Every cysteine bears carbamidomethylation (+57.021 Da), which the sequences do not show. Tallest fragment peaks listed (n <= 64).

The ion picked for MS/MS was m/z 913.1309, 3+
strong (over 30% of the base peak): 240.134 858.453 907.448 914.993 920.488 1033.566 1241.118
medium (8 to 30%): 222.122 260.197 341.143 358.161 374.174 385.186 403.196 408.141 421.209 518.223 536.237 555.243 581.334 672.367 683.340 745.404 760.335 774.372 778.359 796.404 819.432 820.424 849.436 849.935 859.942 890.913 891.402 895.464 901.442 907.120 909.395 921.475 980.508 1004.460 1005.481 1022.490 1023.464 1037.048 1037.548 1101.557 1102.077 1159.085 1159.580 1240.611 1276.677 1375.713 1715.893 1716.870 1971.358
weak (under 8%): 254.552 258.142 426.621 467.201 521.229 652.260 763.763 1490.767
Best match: EKYDELMLPENVDKLTFSSTHLK
How sure: 99%
Elemental formula: C122H193N29O40S
Share of listed intensity explained: 76%
Bond coverage: 15 of 22
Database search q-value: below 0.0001
Taxon: Bacillus atrophaeus
Residues whose order the peaks leave open: E1-K2, P9-E10, N11-V12, S18-H21, L22-K23
Ion assignments: b2-H2O = 240.134; b2 = 258.142; y2 = 260.197; int. PEN = 341.143; int. DEL = 358.161; int. ELM = 374.174; b3-H2O = 403.196; int. YDE = 408.141; b3 = 421.209; b4-H2O = 518.223; b4 = 536.237; int. PENVD = 555.243; y10 2+ = 581.334; y6 = 672.367; y13 2+ = 745.404; b6 = 778.359; y7 = 819.432; y15-H2O 2+ = 849.436; y15-NH3 2+ = 849.935; y15 2+ = 858.453; b7-H2O = 891.402; precursor-H2O 3+ = 907.120; precursor-NH3 3+ = 907.448; b7 = 909.395; y16 2+ = 914.993; y8 = 920.488; y17 2+ = 980.508; b8-H2O = 1004.460; b8 = 1022.490; y9 = 1033.566; y18 2+ = 1037.048; y18 2+ 13C = 1037.548; y19 2+ = 1101.557; y20 2+ = 1159.085; y20 2+ 13C = 1159.580; y21 2+ = 1240.611; y21 2+ 13C = 1241.118; y11 = 1276.677; y15 = 1715.893

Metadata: The sample was sourced from Bacillus atrophaeus ATCC 9372. Recorded for this sample: strain: ATCC 9372; material: spores; extract: SDS-PAGE single band, trypsin digest. For digestion, trypsin was used. Measured on Q Exactive HF.